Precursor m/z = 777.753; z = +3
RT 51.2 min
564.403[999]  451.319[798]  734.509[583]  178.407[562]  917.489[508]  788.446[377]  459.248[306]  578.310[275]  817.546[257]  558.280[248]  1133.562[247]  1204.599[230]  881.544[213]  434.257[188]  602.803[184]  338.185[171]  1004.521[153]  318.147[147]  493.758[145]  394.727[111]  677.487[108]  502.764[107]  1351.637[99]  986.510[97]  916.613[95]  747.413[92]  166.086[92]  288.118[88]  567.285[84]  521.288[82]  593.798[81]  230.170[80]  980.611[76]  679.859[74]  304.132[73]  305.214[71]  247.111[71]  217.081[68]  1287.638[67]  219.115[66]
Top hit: [TMTpro]-ESGPLESEAM[Oxidation]VM[Oxidation]GILK[TMTpro]
How sure: confident, 99%
Other possibilities: none close
Chemical formula: C88[13C]14H173N19[15N]4O33S2; Calculated monoisotopic mass: 2330.2359 Da
Peak identities:
564.403[999][y2+]  451.319[798][y1+]  734.509[583][y4+]  178.407[562][none]  917.489[508][b6+]  788.446[377][b5+]  459.248[306][none]  578.310[275][b3+]  817.546[257][y5-CH4SO+]  558.280[248][none]  1133.562[247][b8+]  1204.599[230][b9+]  881.544[213][y5+]  434.257[188][b1+]  602.803[184][none]  338.185[171][none]  1004.521[153][b7+]  318.147[147][internal AM[Oxidation]V]  493.758[145][none]  394.727[111][none]  677.487[108][y3+]  502.764[107][none]  1351.637[99][b10+]  986.510[97][b7-H2O+]  916.613[95][y6-CH4SO+]  747.413[92][none]  166.086[92][none]  288.118[88][internal SEA]  567.285[84][none]  521.288[82][b2+]  593.798[81][none]  230.170[80][none]  980.611[76][y6+]  679.859[74][none]  304.132[73][internal VM[Oxidation]G]  305.214[71][intact tag]  247.111[71][internal M[Oxidation]V]  217.081[68][internal ES]  1287.638[67][b10-CH4SO+]  219.115[66][internal M[Oxidation]V-CO]

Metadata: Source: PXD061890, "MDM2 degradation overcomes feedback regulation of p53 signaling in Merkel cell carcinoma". Biological source: Homo sapiens. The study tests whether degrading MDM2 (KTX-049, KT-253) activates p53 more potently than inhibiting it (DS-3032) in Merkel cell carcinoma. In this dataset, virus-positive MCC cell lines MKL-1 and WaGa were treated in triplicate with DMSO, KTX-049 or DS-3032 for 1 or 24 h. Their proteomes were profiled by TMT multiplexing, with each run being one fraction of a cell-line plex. The peptides come from proteins digested with trypsin. Peptides were fragmented with HCD and the spectra were recorded on Orbitrap Fusion Lumos.